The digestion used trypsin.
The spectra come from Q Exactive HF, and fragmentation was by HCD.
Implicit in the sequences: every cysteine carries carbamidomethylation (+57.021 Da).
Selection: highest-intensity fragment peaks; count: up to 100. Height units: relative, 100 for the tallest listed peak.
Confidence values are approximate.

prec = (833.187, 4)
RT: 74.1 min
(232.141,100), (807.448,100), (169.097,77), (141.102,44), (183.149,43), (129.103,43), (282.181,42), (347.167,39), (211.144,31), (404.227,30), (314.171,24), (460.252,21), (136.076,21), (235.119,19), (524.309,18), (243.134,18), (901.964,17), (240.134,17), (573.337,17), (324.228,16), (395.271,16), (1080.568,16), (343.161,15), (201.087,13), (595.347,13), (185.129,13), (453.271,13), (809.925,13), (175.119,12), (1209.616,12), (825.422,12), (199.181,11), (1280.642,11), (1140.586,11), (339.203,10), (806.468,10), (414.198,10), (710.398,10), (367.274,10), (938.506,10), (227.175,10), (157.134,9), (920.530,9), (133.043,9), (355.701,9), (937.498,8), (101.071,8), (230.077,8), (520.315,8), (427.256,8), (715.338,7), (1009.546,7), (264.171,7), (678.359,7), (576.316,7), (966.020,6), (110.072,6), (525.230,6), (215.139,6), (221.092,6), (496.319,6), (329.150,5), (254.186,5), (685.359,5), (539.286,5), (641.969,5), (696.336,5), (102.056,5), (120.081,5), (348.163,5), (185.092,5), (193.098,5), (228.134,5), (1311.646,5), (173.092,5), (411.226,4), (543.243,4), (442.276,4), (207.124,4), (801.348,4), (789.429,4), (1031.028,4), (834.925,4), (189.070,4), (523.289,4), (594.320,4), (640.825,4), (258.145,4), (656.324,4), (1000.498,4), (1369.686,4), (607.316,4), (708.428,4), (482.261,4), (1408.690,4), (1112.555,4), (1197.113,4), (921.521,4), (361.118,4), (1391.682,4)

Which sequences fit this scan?
APILEALNDLGYEKPSPIQAECIPHLLDGR
Probability: 0.99
Other contenders: -

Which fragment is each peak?
175.119 y1, 232.141 y2, 347.167 y3, 460.252 y4, 573.337 y5, 710.398 y6, 355.701 y6^2, 807.448 y7, 404.227 y7^2, 920.530 y8, 1080.568 y9, 1209.616 y10, 1280.642 y11, 640.825 y11^2, 1408.690 y12, 809.925 y14^2, 901.964 y16^2, 966.020 y17^2, 1140.586 y20^2, 1197.113 y21^2, 1311.646 y23^2, 169.097 b2, 282.181 b3, 395.271 b4, 524.309 b5, 595.347 b6, 708.428 b7, 937.498 b9, 789.429 y7-H2O, 1391.682 y12-NH3, 696.336 y12-NH3^2, 264.171 b3-H2O, 141.102 a2, 254.186 a3, 367.274 a4, 157.134 internal AL-CO, 173.092 internal EA-CO, 183.149 internal PI-CO, 185.092 internal PS, 185.129 internal AL, 193.098 internal GY-CO, 199.181 internal IL-CO, 201.087 internal EA, 207.124 internal PH-CO, 211.144 internal PI, 215.139 internal LE-CO, 221.092 internal GY, 227.175 internal IL, 228.134 internal LN, 230.077 internal ND, 235.119 internal PH, 240.134 internal EK-H2O, 243.134 internal LE, 258.145 internal EK, 314.171 internal LEA, 324.228 internal PIL, 339.203 internal PIQ, 343.161 internal LND, 361.118 internal AEC, 414.198 internal ALND, 427.256 internal ILEA, 453.271 internal PILE, 523.289 internal PSPIQ, 539.286 internal PIQAE, 576.316 internal PHLLD, 101.071 Q immonium, 102.056 E immonium, 110.072 H immonium, 133.043 C(cam) immonium, 136.076 Y immonium, 938.506 b9 isotope

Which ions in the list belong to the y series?
y1, y2, y3, y4, y5, y6, y7, y8, y9, y10, y11, y12, y14, y16, y17, y20, y21 and y23.

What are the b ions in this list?
b2, b3, b4, b5, b6, b7 and b9.

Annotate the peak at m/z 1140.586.
For m/z 1140.586, the assignment is y20^2: the last 20 residues (GYEKPSPIQAECIPHLLDGR), charge 2+.

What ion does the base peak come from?
The peak at m/z 232.141 is assigned to y2, which represents the last 2 residues (GR), charge 1+.